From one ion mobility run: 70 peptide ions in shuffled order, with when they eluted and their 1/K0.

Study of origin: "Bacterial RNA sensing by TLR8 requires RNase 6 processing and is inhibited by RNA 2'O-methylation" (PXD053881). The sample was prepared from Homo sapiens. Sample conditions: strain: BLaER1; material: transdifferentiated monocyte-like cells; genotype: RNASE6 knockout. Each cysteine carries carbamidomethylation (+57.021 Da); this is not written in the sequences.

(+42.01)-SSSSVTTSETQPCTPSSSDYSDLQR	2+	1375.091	44.6	1.304
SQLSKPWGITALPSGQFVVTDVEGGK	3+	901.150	80.3	0.965
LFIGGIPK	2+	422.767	53.8	0.773
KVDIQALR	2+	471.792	20.3	0.829
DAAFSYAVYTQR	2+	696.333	54.7	0.993
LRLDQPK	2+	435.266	9.9	0.807
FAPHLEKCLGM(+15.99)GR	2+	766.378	33.5	1.044
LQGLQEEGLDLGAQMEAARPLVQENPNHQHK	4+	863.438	68.9	1.034
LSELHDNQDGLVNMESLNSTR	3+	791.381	57.2	0.929
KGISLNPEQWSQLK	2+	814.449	64.7	1.052
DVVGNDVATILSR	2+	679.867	73.2	0.962
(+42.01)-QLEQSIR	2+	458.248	47.1	0.813
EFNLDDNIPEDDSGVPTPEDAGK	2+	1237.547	69.4	1.272
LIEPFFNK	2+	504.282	61.0	0.826
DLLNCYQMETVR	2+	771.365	63.7	1.021
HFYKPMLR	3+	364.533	14.6	0.729
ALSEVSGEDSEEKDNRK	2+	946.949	7.4	1.141
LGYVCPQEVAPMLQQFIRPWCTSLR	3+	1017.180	92.5	1.042
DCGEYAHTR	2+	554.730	4.3	0.869
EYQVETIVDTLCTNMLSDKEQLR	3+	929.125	86.6	1.016
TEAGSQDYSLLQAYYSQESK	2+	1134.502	70.2	1.229
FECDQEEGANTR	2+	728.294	9.8	0.960
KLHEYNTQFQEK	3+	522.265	10.5	0.801
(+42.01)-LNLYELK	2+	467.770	67.5	0.837
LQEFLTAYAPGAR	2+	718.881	63.8	0.986
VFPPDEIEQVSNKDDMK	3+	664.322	52.5	0.894
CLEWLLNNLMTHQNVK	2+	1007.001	76.7	1.258
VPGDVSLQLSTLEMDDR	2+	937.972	75.0	1.152
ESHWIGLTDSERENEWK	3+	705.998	47.6	0.901
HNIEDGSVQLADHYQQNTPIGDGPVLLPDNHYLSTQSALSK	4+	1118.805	73.5	0.958
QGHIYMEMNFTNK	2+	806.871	45.0	1.039
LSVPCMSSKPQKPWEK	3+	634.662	40.3	0.897
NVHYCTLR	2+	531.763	9.8	0.881
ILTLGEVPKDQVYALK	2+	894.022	66.0	1.199
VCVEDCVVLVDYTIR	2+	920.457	77.7	1.128
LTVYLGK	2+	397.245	34.6	0.762
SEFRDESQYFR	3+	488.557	34.2	0.783
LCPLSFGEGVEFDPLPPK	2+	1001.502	85.4	1.166
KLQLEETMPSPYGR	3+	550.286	47.9	0.830
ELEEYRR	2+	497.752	7.7	0.839
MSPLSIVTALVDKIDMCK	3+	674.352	95.2	0.837
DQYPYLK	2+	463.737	31.4	0.850
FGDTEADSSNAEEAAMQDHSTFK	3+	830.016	44.3	1.017
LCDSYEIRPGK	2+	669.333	21.9	0.956
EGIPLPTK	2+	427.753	34.9	0.766
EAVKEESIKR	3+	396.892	4.4	0.732
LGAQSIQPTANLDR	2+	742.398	39.4	1.002
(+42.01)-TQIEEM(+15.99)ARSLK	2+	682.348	92.4	0.969
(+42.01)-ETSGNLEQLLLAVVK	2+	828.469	95.2	1.063
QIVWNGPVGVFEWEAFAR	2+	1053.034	91.8	1.185
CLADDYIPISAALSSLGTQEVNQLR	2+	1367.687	91.0	1.371
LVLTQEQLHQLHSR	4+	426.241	32.6	0.772
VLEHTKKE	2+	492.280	8.8	0.853
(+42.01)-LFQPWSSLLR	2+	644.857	93.4	0.932
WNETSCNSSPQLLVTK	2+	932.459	49.5	1.111
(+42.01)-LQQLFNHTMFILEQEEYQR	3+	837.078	90.5	0.949
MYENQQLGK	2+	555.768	12.9	0.878
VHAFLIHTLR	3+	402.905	33.3	0.783
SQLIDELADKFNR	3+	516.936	69.8	0.771
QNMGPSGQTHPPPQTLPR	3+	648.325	23.9	0.844
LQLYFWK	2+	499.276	75.9	0.823
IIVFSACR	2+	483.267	41.2	0.816
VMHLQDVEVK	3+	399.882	30.9	0.745
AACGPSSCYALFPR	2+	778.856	55.1	1.020
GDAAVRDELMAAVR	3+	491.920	52.2	0.776
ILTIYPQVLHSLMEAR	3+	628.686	85.2	0.916
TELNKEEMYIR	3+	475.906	30.1	0.770
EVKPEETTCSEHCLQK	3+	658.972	9.6	0.947
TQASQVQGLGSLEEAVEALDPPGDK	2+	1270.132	88.0	1.309
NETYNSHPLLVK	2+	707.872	23.2	1.000